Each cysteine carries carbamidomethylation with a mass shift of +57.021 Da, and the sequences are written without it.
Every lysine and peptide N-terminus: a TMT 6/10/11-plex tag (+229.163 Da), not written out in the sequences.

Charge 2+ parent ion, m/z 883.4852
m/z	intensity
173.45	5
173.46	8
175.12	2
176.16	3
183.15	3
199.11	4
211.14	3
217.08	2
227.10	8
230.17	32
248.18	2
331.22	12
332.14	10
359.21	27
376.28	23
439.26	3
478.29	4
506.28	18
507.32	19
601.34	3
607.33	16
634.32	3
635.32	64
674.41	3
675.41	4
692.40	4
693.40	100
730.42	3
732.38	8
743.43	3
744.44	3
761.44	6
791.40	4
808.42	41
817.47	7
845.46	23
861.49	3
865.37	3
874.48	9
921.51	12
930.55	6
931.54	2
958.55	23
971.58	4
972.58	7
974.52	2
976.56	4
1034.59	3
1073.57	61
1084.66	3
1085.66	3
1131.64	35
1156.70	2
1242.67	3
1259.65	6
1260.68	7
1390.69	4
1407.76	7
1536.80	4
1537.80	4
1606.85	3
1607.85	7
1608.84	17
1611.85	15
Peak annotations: y1 +K = 376.28; y2 +M = 507.32; y3 +W = 693.40; y4 +N(+0.98) = 808.42; y5 +L = 921.51; y6 +L = 1034.59; y7 +P = 1131.64; y8 +E = 1260.68; y9 +F = 1407.76; b1 +E = 359.21; b2 +F = 506.28; b3 +E = 635.32; b4 +P = 732.38; b5 +L = 845.46; b6 +L = 958.55; b7 +N(+0.98) = 1073.57; b8 +W = 1259.65; b9 +M = 1390.69; y4-17 = 791.40; y8-18 = 1242.67; a1 = 331.22; a2 = 478.29; a3 = 607.33; a5 = 817.47; a6 = 930.55; p-18^2 = 874.48; int(PL-28) = 183.15; int(EP-28) = 199.11; int(PL) = 211.14; int(EP) = 227.10; int(PLLN(+0.98)) = 439.26; intact tag = 230.17
Candidate peptides:
1) EFEPLLN(+0.98)WMK (99%)
PTMs: deamidation on N7
Chemical formula: C78[13C]8H130N14[15N]2O21S
Theoretical neutral mass: 1764.9526 Da
Explained intensity: 80%
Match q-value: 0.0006
Residues whose order the peaks leave open: none

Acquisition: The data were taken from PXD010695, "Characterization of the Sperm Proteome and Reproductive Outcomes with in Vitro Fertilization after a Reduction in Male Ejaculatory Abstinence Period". The sample comes from Homo sapiens. Sample conditions: material: sperm from semen; clinical group: normal. Proteins were digested with trypsin. Instrument and fragmentation method: Orbitrap Fusion, HCD.